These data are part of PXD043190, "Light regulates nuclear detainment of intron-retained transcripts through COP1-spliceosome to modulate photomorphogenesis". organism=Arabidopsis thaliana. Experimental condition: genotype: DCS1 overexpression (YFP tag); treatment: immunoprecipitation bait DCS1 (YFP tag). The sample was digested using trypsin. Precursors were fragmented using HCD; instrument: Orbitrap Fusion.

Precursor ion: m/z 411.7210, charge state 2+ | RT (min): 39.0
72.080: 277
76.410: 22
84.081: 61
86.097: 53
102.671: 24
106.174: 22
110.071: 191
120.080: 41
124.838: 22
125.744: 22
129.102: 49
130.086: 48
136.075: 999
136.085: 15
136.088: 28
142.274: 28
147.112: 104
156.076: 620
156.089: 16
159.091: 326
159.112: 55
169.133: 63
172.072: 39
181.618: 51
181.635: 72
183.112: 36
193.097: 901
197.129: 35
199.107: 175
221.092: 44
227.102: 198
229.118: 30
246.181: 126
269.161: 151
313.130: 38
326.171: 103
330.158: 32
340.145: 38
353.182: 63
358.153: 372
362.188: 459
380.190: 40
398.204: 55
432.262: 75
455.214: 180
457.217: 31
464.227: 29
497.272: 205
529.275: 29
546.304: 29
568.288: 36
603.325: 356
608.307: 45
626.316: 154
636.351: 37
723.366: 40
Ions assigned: y1 = 156.08; y2 = 269.16; y3 = 398.20; y4 = 497.27; y5 = 626.32; y6 = 723.37; y6^2 = 362.19; b2 = 197.13; b3 = 326.17; y3-H2O = 380.19; y5-H2O = 608.31; y6-H2O^2 = 353.18; a2 = 169.13; int(PEVE) = 455.21; imm. V = 72.08; imm. L/I = 86.10; imm. H = 110.07
Putative peptide: VPEVEIH
Posterior probability: 99%
Lower-ranked matches: none in contention
Monoisotopic mass: 821.4283 Da
Error: -1.1 ppm
Share of listed intensity explained: 37%
Cleavage: one end was not made by the enzyme
Order not shown by the fragments: none